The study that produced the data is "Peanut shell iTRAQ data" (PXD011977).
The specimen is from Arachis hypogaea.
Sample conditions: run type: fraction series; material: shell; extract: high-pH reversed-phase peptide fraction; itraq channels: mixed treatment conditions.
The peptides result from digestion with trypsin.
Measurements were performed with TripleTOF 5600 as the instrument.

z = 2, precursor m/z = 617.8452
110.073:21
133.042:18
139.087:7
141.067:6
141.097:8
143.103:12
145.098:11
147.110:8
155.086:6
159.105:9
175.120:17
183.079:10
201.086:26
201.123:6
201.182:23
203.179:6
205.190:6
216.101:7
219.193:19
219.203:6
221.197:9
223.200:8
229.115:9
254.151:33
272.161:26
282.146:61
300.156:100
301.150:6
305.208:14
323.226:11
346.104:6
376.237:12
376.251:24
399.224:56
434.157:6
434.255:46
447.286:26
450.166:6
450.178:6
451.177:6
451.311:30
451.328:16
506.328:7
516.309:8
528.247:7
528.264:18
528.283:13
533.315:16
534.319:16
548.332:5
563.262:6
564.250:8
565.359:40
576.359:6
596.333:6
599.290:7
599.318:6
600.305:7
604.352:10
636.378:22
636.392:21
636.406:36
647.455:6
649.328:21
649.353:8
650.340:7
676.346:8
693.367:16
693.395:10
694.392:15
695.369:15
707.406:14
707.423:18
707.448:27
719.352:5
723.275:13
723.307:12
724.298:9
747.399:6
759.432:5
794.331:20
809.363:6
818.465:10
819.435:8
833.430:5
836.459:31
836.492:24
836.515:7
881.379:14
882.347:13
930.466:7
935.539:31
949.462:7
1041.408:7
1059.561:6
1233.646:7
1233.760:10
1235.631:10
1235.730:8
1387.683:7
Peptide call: [Acetyl]-GTVVEAANK[iTRAQ8plex]
Confidence in the match: 99%
Other possibilities: none found
PTMs: acetylation on the N-terminus and an iTRAQ 8-plex tag on K9; Molecular formula: C46[13C]7H91N14[15N]O18; Calculated monoisotopic mass: 1233.6872 Da; Mass error: -9.2 ppm; Backbone bonds with an ion: 7 of 8; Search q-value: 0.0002; Precursor neutral mass: 1233.676 Da
Interpreted peaks:
b3	300.156
b3-H2O	282.146
b4	399.224
y2	565.359
y6	935.539
y1	451.311
a3	272.161
b2	201.086
y5	836.492
y3	636.392
y4	707.423
b5	528.264
b2-H2O	183.079
y5-H2O	818.465
y5-NH3	819.435
y2-NH3	548.332